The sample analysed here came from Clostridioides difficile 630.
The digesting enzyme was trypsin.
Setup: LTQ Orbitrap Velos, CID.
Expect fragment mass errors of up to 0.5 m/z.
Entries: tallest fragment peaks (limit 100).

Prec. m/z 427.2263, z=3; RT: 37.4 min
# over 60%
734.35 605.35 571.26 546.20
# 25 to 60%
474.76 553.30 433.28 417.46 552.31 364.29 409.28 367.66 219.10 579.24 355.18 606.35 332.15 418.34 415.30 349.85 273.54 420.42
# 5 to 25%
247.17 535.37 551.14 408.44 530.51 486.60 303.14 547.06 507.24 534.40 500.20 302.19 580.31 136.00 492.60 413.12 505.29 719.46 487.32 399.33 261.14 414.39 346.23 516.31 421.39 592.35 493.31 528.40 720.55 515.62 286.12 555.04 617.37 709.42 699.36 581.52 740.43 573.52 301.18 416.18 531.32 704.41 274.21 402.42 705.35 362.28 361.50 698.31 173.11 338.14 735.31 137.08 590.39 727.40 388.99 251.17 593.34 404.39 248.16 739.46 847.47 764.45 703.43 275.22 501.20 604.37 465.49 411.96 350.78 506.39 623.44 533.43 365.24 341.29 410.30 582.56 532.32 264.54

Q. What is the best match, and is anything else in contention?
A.
  RLDDAYITANK, firm

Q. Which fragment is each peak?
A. b6 734.35, b5 571.26, y5 546.20, b8++ 474.76, b5-H2O or y10-H2O++ 553.30, y4 433.28, b6++ 367.66, y6++ 355.18, y3 332.15, b7-H2O++ or y4-H2O 415.30, y5 isotope 547.06, b4 500.20, Imm-Y 136.00, y2 261.14, b5++ 286.12, y6 709.42, b6 isotope 735.31, b7 847.47

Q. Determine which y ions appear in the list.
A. y2, y3, y4, y5 and y6.

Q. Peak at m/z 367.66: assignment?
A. Identity of m/z 367.66: b6++ - the first 6 residues (RLDDAY), charge 2+.